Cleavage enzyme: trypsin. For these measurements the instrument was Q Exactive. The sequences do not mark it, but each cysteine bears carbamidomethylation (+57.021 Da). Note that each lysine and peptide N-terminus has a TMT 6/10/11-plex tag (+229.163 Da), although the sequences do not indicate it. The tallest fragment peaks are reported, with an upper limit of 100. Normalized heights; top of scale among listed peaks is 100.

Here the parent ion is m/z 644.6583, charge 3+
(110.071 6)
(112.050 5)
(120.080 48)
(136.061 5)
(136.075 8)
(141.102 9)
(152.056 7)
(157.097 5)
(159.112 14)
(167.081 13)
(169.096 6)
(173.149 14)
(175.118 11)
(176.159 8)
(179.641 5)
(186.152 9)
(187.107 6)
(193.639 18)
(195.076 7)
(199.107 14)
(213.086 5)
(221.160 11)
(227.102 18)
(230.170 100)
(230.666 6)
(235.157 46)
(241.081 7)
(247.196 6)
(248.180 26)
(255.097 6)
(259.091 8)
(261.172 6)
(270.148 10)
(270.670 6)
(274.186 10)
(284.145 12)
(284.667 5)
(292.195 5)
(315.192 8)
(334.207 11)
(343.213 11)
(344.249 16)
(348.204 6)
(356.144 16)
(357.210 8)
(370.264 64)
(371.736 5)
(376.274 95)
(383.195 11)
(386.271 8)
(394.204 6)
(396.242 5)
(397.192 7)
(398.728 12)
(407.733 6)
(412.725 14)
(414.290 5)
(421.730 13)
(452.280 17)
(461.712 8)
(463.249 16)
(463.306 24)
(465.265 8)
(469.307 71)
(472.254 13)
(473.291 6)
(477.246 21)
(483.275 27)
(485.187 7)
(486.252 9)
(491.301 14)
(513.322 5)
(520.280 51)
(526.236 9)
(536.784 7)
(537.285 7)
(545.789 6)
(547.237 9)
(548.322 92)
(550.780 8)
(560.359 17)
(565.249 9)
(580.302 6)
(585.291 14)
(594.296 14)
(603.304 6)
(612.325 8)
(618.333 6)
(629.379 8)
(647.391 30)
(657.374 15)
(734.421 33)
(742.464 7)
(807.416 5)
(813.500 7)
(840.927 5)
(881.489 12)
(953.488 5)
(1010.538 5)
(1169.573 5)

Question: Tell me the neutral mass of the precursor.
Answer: Neutral mass: 1930.953 Da; formula: (m/z − 1.00728) × 3.

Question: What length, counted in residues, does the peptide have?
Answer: Residues: 12.

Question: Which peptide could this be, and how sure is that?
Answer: RT(ph)PEEEFSVGDK
Estimated confidence: 99%

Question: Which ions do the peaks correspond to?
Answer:
- immonium F, 120.080
- int. VG, 157.097
- int. SV-CO, 159.112
- int. SV-H2O, 169.096
- int. SV, 187.107
- b1^2+, 193.639
- int. PE-CO, 199.107
- int. PE, 227.102
- cleaved tag, 230.170
- b2-H3PO4^2+, 235.157
- int. EE-H2O, 241.081
- int. EE, 259.091
- b2^2+, 284.145
- y4-H2O^2+, 315.192
- b4-H3PO4^2+, 348.204
- int. PEE, 356.144
- y1, 376.274
- b1, 386.271
- b4^2+, 397.192
- b5-H3PO4^2+, 412.725
- b5^2+, 461.712
- b2-H3PO4, 469.307
- y2-H2O, 473.291
- b6-H3PO4^2+, 477.246
- int. PEEE, 485.187
- y2, 491.301
- b6^2+, 526.236
- y3, 548.322
- b7-H3PO4^2+, 550.780
- b8-H3PO4^2+, 594.296
- y4-H2O, 629.379
- y4, 647.391
- y5, 734.421
- y6, 881.489
- b6-H3PO4, 953.488
- y7, 1010.538

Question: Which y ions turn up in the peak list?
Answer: y1, y2, y3, y4, y5, y6 and y7.

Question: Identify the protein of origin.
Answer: Ankyrin repeat domain-containing protein 11 (ANKRD11, Q6UB99), residues 1797 to 1808.

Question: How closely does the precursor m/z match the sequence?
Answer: Theoretical m/z = 644.6554, thus error = +4.5 ppm.

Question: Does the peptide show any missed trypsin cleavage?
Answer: 1 left uncut: after R1.